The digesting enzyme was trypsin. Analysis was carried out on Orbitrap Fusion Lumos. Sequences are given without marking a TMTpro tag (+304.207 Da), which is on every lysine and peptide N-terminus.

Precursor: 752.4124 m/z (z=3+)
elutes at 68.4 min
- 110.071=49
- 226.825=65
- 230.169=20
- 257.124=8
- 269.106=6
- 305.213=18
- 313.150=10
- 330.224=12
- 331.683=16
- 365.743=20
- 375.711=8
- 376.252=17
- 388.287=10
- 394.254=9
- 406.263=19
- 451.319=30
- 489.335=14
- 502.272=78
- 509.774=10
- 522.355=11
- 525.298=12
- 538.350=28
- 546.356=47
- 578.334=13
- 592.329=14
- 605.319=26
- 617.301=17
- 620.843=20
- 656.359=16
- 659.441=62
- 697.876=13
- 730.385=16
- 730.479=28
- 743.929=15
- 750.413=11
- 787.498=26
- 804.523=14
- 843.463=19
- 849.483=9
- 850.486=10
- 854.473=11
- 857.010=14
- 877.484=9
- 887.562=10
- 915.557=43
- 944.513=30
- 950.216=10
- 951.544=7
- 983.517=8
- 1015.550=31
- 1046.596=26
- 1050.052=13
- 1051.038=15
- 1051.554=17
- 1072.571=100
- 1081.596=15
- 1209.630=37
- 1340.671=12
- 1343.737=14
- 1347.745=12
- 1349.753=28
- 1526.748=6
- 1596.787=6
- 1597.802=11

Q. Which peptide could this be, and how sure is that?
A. ALGIAGQMHGATLLDAQQR (very high, 99%)

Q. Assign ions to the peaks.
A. y10 at 1072.571, y4 at 502.272, b4 at 659.441, immonium H at 110.071, b3 at 546.356, b7 at 915.557, y11 at 1209.630, y9 at 1015.550, y8 at 944.513, b5 at 730.479, y11(2+) at 605.319, b6 at 787.498, b8 at 1046.596, b10(2+) at 620.843, y7 at 843.463, cleaved tag at 305.213, y5 at 617.301, b1 at 376.252, y6 at 730.385, b11(2+) at 656.359, b2 at 489.335, b9(2+) at 592.329, b12-H2O(2+) at 697.876, y12 at 1340.671, y15 iso1 at 1597.802, a7 at 887.562, b15(2+) at 877.484, int. QQ at 257.124, int. MH at 269.106, y15 at 1596.787

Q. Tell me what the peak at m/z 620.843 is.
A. The peak at m/z 620.843 is b10(2+): the first 10 residues (ALGIAGQMHG), charge 2+.

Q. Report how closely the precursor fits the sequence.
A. Error -1.0 ppm vs. calculated m/z 752.4132.

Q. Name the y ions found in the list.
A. y4, y5, y6, y7, y8, y9, y10, y11, y12 and y15.